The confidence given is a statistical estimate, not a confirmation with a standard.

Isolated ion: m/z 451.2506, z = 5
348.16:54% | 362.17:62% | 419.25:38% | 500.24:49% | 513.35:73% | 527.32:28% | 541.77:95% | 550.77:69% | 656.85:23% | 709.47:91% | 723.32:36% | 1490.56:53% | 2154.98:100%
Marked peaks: 513.35 y4, 709.47 y6, 527.32 y9²⁺, 723.32 b5, 362.17 b5²⁺, 500.24 b7²⁺, 550.77 b8²⁺, 541.77 b8-H2O²⁺
Possible peptides:
#1 DRQWHLYTVTDKPVPIKR (good)
Formula: C103H162N30O27; Calculated monoisotopic mass: 2251.2226 Da; Explained intensity: 65%; Cleavages seen: 6 of 17; Measured neutral mass: 2251.217 Da

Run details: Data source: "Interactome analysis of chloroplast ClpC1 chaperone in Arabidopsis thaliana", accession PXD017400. The biological source of the sample is Arabidopsis thaliana. Sample details: material: rosette leaf, StrepTactin affinity eluate. The peptides come from proteins digested with trypsin. Instrument used: Q Exactive.